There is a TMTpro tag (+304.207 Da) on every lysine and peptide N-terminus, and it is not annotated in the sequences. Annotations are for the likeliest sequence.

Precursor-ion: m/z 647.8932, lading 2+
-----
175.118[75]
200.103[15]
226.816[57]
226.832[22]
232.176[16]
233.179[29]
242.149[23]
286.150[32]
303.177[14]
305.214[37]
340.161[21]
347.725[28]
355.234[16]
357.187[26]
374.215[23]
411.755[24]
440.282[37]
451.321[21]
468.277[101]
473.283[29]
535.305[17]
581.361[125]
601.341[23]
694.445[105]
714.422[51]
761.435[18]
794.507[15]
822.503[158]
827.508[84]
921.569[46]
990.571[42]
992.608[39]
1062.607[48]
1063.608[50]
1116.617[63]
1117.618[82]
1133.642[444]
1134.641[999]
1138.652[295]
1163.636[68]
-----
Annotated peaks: y1+ (175.118), y2+ (303.177), y3+ (374.215), y4+ (473.283), y5+ (601.341), y6+ (714.422), y7+ (827.508), b1+ (468.277), b2+ (581.361), b3+ (694.445), b4+ (822.503), b5+ (921.569), b6+ (992.608), y2-NH3+ (286.150), y3-NH3+ (357.187), a1+ (440.282), a4+ (794.507), internal ILQ (355.234), whole tag (305.214)
Leading candidate: YILQVAQR [very strong, 99%]
Modifications: only the fixed ones
Molecular formula: C53[13C]7H100N14[15N]2O15
Theoretical neutral mass: 1293.7730 Da
Mass error: -0.9 ppm
Explained intensity: 30%
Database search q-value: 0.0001

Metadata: The digesting enzyme was trypsin. MS/MS acquired on Orbitrap Fusion Lumos.